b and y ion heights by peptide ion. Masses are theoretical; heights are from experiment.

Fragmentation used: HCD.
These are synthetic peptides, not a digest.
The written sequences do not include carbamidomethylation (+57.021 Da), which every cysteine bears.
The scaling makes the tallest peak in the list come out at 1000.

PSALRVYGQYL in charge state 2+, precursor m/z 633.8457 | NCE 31
```text
  132.102 = 160 y1
  185.092 = 140 b2
  295.165 = 290 y2
  486.767 = 330 b9^2
  525.314 = 90 b5
  568.298 = 70 b10^2
  624.383 = 140 b6
  787.446 = 170 b7
  844.468 = 150 b8
  972.526 = 1000 b9
  1082.599 = 130 y9
  1135.589 = 90 b10
  1169.631 = 280 y10
```

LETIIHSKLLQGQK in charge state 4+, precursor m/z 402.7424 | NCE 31
```text
  147.113 = 230 y1
  243.134 = 190 b2
  275.171 = 40 y2
  287.171 = 20 y5^2
  332.193 = 270 y3
  343.713 = 10 y6^2
  344.182 = 70 b3
  346.873 = 110 y9^3
  384.568 = 120 y10^3
  407.761 = 30 y7^2
  422.263 = 40 y11^3
  451.277 = 190 y8^2
  455.945 = 80 y12^3
  457.266 = 10 b4
  460.251 = 230 y4
  487.952 = 20 b13^3
  519.806 = 1000 y9^2
  570.350 = 20 b5
  573.336 = 300 y5
  576.348 = 550 y10^2
  632.890 = 180 y11^2
  683.414 = 70 y12^2
  686.420 = 200 y6
  814.515 = 90 y7
  901.547 = 310 y8
  1038.605 = 40 y9
```

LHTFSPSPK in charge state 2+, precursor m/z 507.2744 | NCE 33
```text
  147.113 = 290 y1
  244.166 = 590 y2
  251.150 = 1000 b2
  258.145 = 20 y5^2
  331.198 = 100 y3
  352.198 = 90 b3
  428.250 = 280 y4
  450.732 = 390 y8^2
  515.282 = 180 y5
  586.298 = 50 b5
  662.351 = 260 y6
  763.398 = 920 y7
  770.383 = 30 b7
  900.457 = 60 y8
```

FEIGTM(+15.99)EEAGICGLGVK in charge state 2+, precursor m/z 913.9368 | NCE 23
```text
  147.113 = 62 y1
  277.118 = 312 b2
  303.203 = 188 y3
  390.202 = 62 b3
  473.308 = 62 y5
  633.339 = 188 y6
  719.339 = 188 y14^2
  775.881 = 1000 y15^2
  803.444 = 250 y8
  874.482 = 188 y9
  953.392 = 62 b8
  1003.524 = 125 y10
  1024.429 = 125 b9
  1132.567 = 125 y11
  1279.602 = 125 y12
  1437.671 = 188 y14
```

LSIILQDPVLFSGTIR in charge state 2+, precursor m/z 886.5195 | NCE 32
```text
  175.119 = 40 y1
  201.123 = 80 b2
  314.207 = 250 b3
  427.292 = 190 b4
  446.272 = 30 y4
  495.293 = 20 y9^2
  533.304 = 70 y5
  540.376 = 20 b5
  680.373 = 90 y6
  783.461 = 10 b7
  793.457 = 70 y7
  892.525 = 20 y8
  989.578 = 1000 y9
  1104.605 = 380 y10
  1232.663 = 390 y11
  1345.747 = 350 y12
  1458.832 = 80 y13
```

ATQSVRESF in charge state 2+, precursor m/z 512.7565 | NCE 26
```text
  166.086 = 210 y1
  173.092 = 330 b2
  253.118 = 110 y2
  301.151 = 50 b3
  382.161 = 20 y3
  386.701 = 20 b7^2
  388.183 = 50 b4
  426.714 = 430 y7^2
  430.217 = 40 b8^2
  477.238 = 210 y8^2
  487.251 = 10 b5
  538.262 = 230 y4
  637.330 = 200 y5
  643.352 = 60 b6
  724.362 = 1000 y6
  772.395 = 80 b7
  852.421 = 750 y7
  859.427 = 160 b8
  953.469 = 30 y8
```

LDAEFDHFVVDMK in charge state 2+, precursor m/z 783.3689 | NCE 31
```text
  147.113 = 350 y1
  229.118 = 320 b2
  278.153 = 1000 y2
  300.155 = 210 b3
  393.180 = 250 y3
  429.198 = 120 b4
  438.226 = 50 y7^2
  488.214 = 10 b8^2
  492.249 = 170 y4
  495.739 = 10 y8^2
  569.273 = 130 y9^2
  591.317 = 160 y5
  633.795 = 90 y10^2
  669.313 = 480 y11^2
  691.293 = 60 b6
  726.827 = 230 y12^2
  738.385 = 170 y6
  828.352 = 150 b7
  875.444 = 180 y7
  975.421 = 210 b8
  990.471 = 200 y8
  1074.489 = 230 b9
  1137.540 = 230 y9
  1173.557 = 130 b10
  1266.582 = 110 y10
  1288.584 = 450 b11
  1337.620 = 60 y11
  1419.625 = 60 b12
```

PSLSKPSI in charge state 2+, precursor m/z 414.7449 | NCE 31
```text
  132.102 = 100 y1
  185.092 = 600 b2
  219.134 = 110 y2
  298.176 = 130 b3
  305.682 = 50 b6^2
  316.187 = 1000 y3
  349.198 = 30 b7^2
  385.208 = 70 b4
  444.282 = 210 y4
  513.303 = 170 b5
  531.314 = 300 y5
  644.398 = 230 y6
  731.430 = 610 y7
```